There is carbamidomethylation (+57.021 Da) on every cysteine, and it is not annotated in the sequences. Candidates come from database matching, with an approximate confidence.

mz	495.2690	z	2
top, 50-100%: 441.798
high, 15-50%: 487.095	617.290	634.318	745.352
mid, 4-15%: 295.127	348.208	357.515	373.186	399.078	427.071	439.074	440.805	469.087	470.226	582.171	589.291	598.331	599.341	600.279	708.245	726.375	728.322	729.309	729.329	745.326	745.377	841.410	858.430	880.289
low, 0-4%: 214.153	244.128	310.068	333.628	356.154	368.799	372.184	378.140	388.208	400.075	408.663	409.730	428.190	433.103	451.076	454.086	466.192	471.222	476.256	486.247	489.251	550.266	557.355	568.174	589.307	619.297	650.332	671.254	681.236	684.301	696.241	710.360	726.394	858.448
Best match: KDEPFQIL (good, 95%)
Calculated monoisotopic mass: 988.5229 Da
Mass error: +0.5 ppm
Cleavages seen: 5 of 7
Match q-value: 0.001
Source protein: Large ribosomal subunit assembly factor BipA (bipA, A0A0H3C6J8)
Position in protein: 205-212
Measured neutral mass: 988.523 Da
Peak assignments: 244.128 [b2], 373.186 [b6++], 470.226 [b4], 617.290 [b5], 728.322 [b6-NH3], 745.352 [b6], 841.410 [b7-NH3], 858.430 [b7]

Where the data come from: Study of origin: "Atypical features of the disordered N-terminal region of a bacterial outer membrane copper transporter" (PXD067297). Species of origin: Caulobacter vibrioides NA1000. Recorded for this sample: strain: NA1000; medium: PYE. The proteins had been digested by trypsin. MS instrument: timsTOF Pro.